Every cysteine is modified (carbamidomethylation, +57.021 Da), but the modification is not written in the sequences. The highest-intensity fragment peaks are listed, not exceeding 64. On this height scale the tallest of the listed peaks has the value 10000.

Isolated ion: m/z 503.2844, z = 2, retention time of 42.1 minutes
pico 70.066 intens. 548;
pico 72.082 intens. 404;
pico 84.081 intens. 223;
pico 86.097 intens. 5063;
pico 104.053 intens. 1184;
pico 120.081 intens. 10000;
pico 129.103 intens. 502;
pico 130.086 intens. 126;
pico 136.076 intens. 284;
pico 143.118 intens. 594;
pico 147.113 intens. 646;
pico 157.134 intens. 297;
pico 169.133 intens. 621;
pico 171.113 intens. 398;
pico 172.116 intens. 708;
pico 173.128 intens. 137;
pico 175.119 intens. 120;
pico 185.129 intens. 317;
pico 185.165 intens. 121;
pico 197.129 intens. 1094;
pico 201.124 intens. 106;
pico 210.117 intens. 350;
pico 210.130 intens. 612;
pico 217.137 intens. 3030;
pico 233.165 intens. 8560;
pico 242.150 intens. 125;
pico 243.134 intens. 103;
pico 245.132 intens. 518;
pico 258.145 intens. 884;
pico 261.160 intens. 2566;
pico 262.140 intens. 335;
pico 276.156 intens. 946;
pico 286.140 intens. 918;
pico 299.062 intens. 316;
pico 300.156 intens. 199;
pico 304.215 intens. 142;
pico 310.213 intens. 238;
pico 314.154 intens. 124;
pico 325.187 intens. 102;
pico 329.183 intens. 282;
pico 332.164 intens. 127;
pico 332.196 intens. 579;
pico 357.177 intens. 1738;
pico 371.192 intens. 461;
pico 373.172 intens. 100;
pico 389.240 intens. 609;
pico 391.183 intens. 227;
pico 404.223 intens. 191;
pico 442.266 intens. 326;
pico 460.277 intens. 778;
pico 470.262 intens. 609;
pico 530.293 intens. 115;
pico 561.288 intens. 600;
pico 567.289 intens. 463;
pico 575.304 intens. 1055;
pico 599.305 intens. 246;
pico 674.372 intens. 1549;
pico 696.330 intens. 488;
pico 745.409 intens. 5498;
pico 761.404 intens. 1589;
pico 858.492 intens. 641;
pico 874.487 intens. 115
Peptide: FLAVDAIEK, very strong
Modifications: none | Calculated monoisotopic mass: 1004.5542 Da | Intensity explained: 73% | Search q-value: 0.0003 | Organism: Synechocystis sp.
Peaks accounted for:
72.082: imm(V)
84.081: imm(K-NH3)
86.097: imm(L/I)
120.081: imm(F)
129.103: y1-H2O
130.086: y1-NH3
143.118: internal AV-CO
147.113: y1
157.134: internal LA-CO
171.113: internal AV
185.129: internal LA
233.165: a2
243.134: internal IE
258.145: y2-H2O
261.160: b2
276.156: y2
286.140: internal AVD
300.156: internal DAI
332.196: b3
357.177: internal AVDA
389.240: y3
442.266: y4-H2O
460.277: y4
575.304: y5
674.372: y6
745.409: y7
858.492: y8
Apparently also in the isolation window: MLSLGLEDK/2 at m/z 503.27, with b2 245.132, y2 262.140, b3 332.164, y3 391.183, y5 561.288, y7 761.404, y8 874.487

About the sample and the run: Species sampled: Synechocystis sp. PCC 6803 substr. GT-I. Recorded for this sample: strain: PCC 6803 substrain GT-I; material: cells; medium: BG-11; setting: turbidostat photobioreactor, artificial day-night light regime, 7% CO2. Peptides were generated by digestion with trypsin. The mass spectrometer used was Q Exactive HF, with HCD as the fragmentation method.